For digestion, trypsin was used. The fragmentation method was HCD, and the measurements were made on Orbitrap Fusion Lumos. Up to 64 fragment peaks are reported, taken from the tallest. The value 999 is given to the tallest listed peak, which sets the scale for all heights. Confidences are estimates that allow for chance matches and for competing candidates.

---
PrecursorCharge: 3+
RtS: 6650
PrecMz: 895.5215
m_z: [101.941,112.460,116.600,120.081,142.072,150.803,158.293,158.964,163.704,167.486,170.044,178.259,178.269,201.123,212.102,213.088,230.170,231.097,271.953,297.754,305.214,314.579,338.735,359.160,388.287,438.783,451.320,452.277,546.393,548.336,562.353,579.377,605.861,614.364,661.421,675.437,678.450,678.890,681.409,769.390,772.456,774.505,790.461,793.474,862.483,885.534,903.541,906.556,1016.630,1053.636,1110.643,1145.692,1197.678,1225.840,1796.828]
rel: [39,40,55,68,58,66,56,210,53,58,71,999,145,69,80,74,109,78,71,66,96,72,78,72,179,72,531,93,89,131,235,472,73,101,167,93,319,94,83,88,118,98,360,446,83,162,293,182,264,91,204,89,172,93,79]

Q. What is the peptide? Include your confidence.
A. ELK[TMTpro]DLLQTELSGFLDVQK[TMTpro] [99%]

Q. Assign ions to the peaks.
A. y1+ (451.320), y2+ (579.377), y4+ (793.474), b4+ (790.461), y3+ (678.450), b5+ (903.541), b6+ (1016.630), y2-NH3+ (562.353), y7+ (1110.643), y5+ (906.556), y8+ (1197.678), y3-NH3+ (661.421), b5-H2O+ (885.534), internal K[TMTpro]D (548.336), b4-H2O+ (772.456), b8-H2O++ (614.364), internal LK[TMTpro]DL (774.505), whole tag (305.214), b9-H2O++ (678.890), b5++ (452.277), b3+ (675.437), y6+ (1053.636), internal LK[TMTpro] (546.393), internal TE (231.097), internal TE-H2O (213.088), internal LS (201.123), imm(F) (120.081)

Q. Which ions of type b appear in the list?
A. b3, b4, b5 and b6.

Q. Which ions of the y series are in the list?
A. y1, y2, y3, y4, y5, y6, y7 and y8.

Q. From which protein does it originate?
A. Protein S100-A1 (S100a1, P56565), residues 33 to 50.

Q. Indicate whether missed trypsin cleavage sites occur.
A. Missed cleavage count: 1; located after K3.